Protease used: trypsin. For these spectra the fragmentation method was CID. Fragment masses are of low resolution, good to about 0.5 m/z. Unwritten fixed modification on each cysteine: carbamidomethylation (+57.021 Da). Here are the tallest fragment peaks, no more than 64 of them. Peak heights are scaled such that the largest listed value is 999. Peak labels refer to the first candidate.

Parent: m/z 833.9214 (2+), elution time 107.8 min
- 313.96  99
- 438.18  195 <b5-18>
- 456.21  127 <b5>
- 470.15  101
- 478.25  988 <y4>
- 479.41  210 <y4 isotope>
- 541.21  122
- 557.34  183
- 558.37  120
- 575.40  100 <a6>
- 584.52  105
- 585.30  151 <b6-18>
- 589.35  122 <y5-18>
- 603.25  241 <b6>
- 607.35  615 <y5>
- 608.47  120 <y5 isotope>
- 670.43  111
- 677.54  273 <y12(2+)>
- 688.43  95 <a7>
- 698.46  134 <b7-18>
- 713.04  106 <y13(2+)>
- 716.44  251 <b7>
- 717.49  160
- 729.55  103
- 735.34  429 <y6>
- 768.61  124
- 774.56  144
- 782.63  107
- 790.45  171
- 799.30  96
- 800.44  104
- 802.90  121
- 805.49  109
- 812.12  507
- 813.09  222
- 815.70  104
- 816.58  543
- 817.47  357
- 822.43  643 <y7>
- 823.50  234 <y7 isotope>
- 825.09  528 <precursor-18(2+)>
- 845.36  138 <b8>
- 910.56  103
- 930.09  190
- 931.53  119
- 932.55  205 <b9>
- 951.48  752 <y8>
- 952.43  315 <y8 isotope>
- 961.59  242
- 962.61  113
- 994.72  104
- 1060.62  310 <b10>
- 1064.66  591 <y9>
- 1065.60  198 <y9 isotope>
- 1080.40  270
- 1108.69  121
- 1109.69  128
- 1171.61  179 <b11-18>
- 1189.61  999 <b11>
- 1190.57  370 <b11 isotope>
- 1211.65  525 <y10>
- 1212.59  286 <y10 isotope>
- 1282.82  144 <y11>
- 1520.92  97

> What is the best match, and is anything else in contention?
{"ELAAAFLESQEPSFK": "99%"}

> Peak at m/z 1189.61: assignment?
You are looking at b11 at m/z 1189.61, which corresponds to the first 11 residues (ELAAAFLESQE), charge 1+.